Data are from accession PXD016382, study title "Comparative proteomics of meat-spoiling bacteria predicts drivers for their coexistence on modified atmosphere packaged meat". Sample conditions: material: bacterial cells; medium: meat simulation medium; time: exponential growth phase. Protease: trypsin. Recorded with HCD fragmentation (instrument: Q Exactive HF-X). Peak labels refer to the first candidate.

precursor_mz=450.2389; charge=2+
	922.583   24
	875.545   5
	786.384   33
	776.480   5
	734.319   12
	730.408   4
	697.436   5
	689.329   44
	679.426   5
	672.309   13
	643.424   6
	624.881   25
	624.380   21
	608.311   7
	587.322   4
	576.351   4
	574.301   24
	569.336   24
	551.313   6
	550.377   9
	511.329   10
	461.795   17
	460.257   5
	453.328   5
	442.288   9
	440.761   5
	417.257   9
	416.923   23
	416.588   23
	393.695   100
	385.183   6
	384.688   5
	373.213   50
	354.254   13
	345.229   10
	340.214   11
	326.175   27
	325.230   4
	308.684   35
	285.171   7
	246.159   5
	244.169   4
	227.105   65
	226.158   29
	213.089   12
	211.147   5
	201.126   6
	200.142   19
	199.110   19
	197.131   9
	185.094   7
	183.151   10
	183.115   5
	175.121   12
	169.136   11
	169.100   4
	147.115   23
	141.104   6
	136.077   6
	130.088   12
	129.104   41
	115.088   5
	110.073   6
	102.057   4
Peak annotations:
175.121: y1
246.159: y2
345.229: y3
460.257: y4
574.301: y5
689.329: y6
786.384: y7
393.695: y7++
211.147: b2
326.175: b3
672.309: y6-NH3
384.688: y7-H2O++
385.183: y7-NH3++
183.151: a2
Proposed sequence: LPDNDVAR
ID confidence: 0.99
PTMs: none
Theoretical neutral mass: 898.4508 Da
Explained intensity: 31%
Backbone bonds with an ion: 7 of 7